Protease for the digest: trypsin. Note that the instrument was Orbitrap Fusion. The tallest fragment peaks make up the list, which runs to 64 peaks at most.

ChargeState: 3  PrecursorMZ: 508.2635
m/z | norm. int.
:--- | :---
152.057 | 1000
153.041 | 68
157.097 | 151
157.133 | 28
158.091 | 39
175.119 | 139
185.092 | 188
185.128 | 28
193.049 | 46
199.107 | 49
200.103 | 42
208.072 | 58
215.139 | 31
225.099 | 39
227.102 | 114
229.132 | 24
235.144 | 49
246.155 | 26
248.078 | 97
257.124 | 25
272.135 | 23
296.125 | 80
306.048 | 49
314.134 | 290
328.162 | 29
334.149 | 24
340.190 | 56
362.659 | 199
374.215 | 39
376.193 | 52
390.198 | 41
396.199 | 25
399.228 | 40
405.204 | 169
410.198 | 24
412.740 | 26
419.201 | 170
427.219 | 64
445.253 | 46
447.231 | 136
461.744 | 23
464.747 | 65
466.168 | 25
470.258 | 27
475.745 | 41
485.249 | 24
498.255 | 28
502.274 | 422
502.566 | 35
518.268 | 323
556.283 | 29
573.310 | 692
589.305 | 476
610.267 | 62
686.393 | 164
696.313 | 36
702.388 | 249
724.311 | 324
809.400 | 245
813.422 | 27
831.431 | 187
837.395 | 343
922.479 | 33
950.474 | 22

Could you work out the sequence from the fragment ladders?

Neutral precursor mass: 1521.769 Da, from m/z 508.2635 at charge 3+.

y ladder from the C-terminus, baseline water + proton = 19.018:
y1 175.119: +156.101 = R
y2 246.155: +71.036 = A
y3 374.215: +128.060 = Q
y4 445.253: +71.038 = A
y5 502.274: +57.021 = G
y6 573.310: +71.036 = A
y7 686.393: +113.083 = L/I
Delta mass, final y ion to intact peptide (MH+): 836.38 = an unassigned stretch

For the b series, read from the N-terminus and start from a proton (1.007):
b2 225.099: +224.092 = a mass that would fit H + S
b(n) 610.267: +385.168 = an unassigned stretch
b(n) 724.311: +114.044 = a gap consistent with N, or G + G
b(n) 837.395: +113.084 = L/I
b(n) 950.474: +113.079 = L/I

What the steps support is [224.092 Da][385.168 Da][114.044 Da]LLAGAQAR; they leave the rest open. Mass does not tell L from I, so L stands for either.

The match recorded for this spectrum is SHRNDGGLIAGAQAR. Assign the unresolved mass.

- SH: calculated 224.091, observed 224.092
- RND: calculated 385.171, observed 385.168
- GG: calculated 114.043, observed 114.044
Total: 1521.776 Da calculated, 1521.769 Da from the precursor.

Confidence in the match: 99%
Peak annotations: {"158.09": "y1-NH3+", "175.12": "y1+", "200.10": "int AGA", "225.10": "b2+", "229.13": "y2-NH3+", "246.16": "y2+", "257.12": "int GAQ", "328.16": "int AGAQ", "334.15": "b6++", "362.66": "b7++", "374.22": "y3+", "410.20": "b8-H2O++", "419.20": "b8++", "445.25": "y4+", "475.75": "b9++", "485.25": "y5-NH3+", "502.27": "y5+", "556.28": "y6-NH3+", "573.31": "y6+", "610.27": "b5+", "686.39": "y7+", "696.31": "a7+", "724.31": "b7+", "809.40": "a8+", "837.40": "b8+", "922.48": "a9+", "950.47": "b9+"}